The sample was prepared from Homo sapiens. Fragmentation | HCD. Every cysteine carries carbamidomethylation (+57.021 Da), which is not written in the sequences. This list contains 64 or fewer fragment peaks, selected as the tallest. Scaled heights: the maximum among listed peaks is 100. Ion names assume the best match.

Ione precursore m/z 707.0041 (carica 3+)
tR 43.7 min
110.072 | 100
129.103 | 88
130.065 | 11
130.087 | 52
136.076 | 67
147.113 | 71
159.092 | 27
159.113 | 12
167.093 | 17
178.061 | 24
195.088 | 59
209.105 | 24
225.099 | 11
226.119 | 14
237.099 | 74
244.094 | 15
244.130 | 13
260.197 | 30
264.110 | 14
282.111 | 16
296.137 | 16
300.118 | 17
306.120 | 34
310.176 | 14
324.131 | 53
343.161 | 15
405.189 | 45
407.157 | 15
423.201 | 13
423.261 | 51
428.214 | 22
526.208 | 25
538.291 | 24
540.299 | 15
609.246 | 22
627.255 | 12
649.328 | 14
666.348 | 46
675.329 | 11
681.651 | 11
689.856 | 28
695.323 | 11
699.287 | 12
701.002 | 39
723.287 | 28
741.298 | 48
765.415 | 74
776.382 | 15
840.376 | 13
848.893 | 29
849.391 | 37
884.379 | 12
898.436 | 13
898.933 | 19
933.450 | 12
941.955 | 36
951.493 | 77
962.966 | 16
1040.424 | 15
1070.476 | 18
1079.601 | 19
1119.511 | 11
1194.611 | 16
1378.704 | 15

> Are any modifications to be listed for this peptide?
Yes, acetylation on the N-terminus.

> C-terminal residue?
That is lysine (K).

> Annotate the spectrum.
147.11 y1; 260.20 y2; 423.26 y3; 538.29 y4; 666.35 y5; 765.42 y6; 951.49 y7; 1079.60 y8; 540.30 y8 2+; 1194.61 y9; 1378.70 y11; 689.86 y11 2+; 526.21 b4; 627.26 b5; 741.30 b6; 1040.42 b9; 129.10 y1-H2O; 130.09 y1-NH3; 649.33 y5-NH3; 609.25 b5-H2O; 723.29 b6-H2O; 701.00 parent-H2O 3+; 244.09 internal-QD; 244.13 internal-DK; 282.11 internal-PSD-H2O; 300.12 internal-PSD; 343.16 internal-VQD; 407.16 internal-QDY; 428.21 internal-PSDK; 110.07 imm H; 136.08 imm Y; 159.09 imm W

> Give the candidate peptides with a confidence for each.
(+42.01)-HSVCTNPSDKWVQDYIK, very strong, 99%

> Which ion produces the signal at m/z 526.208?
It is b4 at m/z 526.208: the first 4 residues (HSVC), charge 1+.